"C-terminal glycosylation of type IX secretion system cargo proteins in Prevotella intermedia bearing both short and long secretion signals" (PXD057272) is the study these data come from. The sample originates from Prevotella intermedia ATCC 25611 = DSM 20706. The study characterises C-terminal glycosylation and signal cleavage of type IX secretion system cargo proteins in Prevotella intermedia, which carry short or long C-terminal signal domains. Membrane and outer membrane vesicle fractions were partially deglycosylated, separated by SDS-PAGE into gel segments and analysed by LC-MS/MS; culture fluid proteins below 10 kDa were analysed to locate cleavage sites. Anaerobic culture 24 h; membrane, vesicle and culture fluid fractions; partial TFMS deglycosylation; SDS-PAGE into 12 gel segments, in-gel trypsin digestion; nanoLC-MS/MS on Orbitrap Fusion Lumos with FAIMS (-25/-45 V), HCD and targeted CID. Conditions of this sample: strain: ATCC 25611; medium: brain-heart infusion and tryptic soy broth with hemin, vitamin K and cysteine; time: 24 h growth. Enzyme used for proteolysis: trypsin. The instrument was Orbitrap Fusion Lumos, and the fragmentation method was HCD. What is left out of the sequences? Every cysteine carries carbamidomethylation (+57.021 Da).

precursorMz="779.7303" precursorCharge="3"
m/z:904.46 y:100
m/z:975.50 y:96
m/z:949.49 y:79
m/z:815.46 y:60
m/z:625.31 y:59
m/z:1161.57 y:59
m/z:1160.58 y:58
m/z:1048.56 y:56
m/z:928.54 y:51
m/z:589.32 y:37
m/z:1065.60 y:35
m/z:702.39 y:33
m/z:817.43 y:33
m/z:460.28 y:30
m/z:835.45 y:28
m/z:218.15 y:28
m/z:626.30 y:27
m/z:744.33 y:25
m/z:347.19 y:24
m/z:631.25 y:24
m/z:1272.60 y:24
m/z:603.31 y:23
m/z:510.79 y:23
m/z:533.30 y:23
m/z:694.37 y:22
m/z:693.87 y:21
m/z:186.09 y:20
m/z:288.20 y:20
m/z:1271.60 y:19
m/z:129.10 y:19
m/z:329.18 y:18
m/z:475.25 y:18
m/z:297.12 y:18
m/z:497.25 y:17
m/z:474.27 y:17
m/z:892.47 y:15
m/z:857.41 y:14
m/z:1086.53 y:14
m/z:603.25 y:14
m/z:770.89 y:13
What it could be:
  VM(+15.99)IHQPLGGVQGQ(+0.98)ASDIEIEAK: 50%
  VM(+15.99)IHQPLGGVQ(+0.98)GQASDIEIEAK: 25%
  VM(+15.99)IHQPLGGVQGQASDIEIEAK isolated at M+1: 15%
From protein: ATP-dependent Clp protease proteolytic subunit (clpP, A0A2M8M9X5)
Position in protein: 147-168
Organism: Prevotella intermedia
Fragment ions (top candidate): y8 at 904.46; y9 at 975.50; b9 at 949.49; b5 at 625.31; y11 at 1161.57; b10 at 1048.56; y5 at 589.32; y7 at 817.43; y4 at 460.28; b7 at 835.45; y2 at 218.15; y3 at 347.19; y12-NH3 at 1272.60; int QG at 186.09; y12-H2O at 1271.60; y1-H2O at 129.10; y3-H2O at 329.18; b9++ at 475.25; b4 at 497.25; b8 at 892.47; y10-H2O at 1086.53